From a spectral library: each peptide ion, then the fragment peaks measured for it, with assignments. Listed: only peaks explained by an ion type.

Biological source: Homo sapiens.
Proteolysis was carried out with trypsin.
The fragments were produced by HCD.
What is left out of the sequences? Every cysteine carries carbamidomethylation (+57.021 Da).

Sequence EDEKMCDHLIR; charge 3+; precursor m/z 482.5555
110.071 <98> Imm-H
175.119 <100> y_1
288.203 <31> y_2
401.287 <52> y_3
476.551 <76> precursor-H2O^3
536.773 <24> y_8^2
538.346 <27> y_4
653.374 <19> y_5
813.405 <27> y_6
944.443 <21> y_7
Estimated probability: 99%

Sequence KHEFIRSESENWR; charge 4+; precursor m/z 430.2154
110.071 <85> Imm-H
120.081 <52> Imm-F
159.091 <53> Imm-W
175.119 <100> y_1
249.135 <36> b_2-NH3
267.109 <19> HE internal
361.198 <98> y_2
378.177 <11> b_3-NH3
458.215 <54> y_3-NH3
475.241 <88> y_3
514.269 <29> b_8^2
548.780 <27> b_9-H2O^2
557.785 <33> b_9^2
653.811 <10> y_10-NH3^2
662.324 <13> y_10^2
718.333 <9> y_11-NH3^2
Estimated probability: 99%

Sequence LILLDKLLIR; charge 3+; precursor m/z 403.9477
175.119 <20> y_1
199.180 <100> a_2
227.175 <27> b_2
244.129 <7> DK internal
288.203 <7> y_2
313.224 <5> y_5-NH3^2
321.736 <7> y_5^2
342.203 <4> LLD internal
357.214 <4> LDK internal
379.250 <8> y_6^2
401.287 <23> y_3
435.792 <23> y_7^2
492.334 <29> y_8^2
514.370 <32> y_4
548.877 <6> y_9^2
642.466 <31> y_5
696.468 <2> b_6
740.470 <3> y_6-NH3
757.492 <65> y_6
870.577 <24> y_7
Estimated probability: 99%